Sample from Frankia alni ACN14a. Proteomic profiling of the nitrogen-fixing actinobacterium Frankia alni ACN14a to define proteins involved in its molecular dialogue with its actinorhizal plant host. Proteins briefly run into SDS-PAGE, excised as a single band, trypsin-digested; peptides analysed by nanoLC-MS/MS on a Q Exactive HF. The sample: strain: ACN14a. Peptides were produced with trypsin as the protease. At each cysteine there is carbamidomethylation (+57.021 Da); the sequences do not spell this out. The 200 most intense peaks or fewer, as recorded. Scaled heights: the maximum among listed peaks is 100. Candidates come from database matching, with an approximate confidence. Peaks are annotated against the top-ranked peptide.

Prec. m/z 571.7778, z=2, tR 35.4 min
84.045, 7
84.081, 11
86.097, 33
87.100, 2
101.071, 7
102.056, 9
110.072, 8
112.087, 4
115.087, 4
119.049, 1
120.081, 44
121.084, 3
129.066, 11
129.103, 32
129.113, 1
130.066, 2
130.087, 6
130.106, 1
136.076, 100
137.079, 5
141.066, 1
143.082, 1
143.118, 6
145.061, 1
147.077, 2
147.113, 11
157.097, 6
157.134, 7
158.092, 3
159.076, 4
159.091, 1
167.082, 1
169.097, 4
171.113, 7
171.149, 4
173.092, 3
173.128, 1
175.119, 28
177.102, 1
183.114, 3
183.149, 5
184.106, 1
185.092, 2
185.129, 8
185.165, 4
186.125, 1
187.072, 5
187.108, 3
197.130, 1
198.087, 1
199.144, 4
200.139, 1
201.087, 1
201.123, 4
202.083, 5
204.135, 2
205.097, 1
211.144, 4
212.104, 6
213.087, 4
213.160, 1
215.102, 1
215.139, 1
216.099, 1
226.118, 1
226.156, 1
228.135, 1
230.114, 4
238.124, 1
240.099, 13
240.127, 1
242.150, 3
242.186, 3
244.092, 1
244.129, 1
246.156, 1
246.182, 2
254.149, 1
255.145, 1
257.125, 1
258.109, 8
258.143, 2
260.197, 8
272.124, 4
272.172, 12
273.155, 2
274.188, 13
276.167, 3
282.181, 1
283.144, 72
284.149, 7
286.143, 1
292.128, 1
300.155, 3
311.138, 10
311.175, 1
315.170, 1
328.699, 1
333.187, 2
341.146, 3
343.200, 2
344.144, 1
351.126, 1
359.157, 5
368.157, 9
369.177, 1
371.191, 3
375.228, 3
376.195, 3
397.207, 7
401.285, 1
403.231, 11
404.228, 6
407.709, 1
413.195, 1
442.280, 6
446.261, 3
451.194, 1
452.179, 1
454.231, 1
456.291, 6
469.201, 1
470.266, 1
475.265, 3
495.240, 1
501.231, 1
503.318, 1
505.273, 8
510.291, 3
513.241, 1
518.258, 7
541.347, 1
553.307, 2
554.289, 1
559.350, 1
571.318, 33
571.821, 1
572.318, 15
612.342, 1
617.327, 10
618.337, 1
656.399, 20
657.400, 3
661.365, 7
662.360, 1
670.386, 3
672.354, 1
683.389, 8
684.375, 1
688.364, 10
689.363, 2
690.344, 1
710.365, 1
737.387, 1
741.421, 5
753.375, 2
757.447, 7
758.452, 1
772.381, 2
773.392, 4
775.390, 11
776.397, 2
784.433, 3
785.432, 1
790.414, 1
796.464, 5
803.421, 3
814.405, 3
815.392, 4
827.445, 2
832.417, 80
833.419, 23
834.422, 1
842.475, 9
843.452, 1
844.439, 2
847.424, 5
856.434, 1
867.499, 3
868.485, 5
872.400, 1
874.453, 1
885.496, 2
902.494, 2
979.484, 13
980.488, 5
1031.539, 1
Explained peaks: y1 at 175.119 | y2 at 274.188 | y3 at 403.231 | y4 at 518.258 | y5 at 617.327 | y6 at 688.364 | y7 at 775.390 | y8 at 832.417 | y9 at 979.484 | b2 at 311.138 | b3 at 368.157 | y1-NH3 at 158.092 | y4-NH3 at 501.231 | y8-H2O at 814.405 | y8-NH3 at 815.392 | y8-H2O^2+ at 407.709 | a2 at 283.144 | SA-H2O internal at 141.066 | AV-CO internal at 143.118 | GS internal at 145.061 | SA internal at 159.076 | AV internal at 171.113 | FG-CO internal at 177.102 | VD-CO internal at 187.108 | GSA-H2O internal at 198.087 | FG internal at 205.097 | VD internal at 215.102 | GSA internal at 216.099 | SAV internal at 258.143 | FGS internal at 292.128 | VDE internal at 344.144 | immonium E-H2O at 84.045 | immonium E at 102.056 | immonium R-NH3 at 112.087 | immonium F at 120.081 | immonium R at 129.113 | immonium Y at 136.076 | immonium F M+1 at 121.084 | immonium Y M+1 at 137.079 | a2 M+1 at 284.149 | y6 M+1 at 689.363 | y7 M+1 at 776.397 | y8 M+1 at 833.419 | y8 M+2 at 834.422 | y9 M+1 at 980.488
Proposed peptides:
1. YFGSAVDEVR, 0.99
Modified residues: none | Formula: C51H75N13O17 | Mass error: +0.6 ppm | Share of listed intensity explained: 49% | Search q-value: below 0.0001 | Species: Frankia alni | Measured neutral mass: 1141.541 Da | Stretches of unproven order: none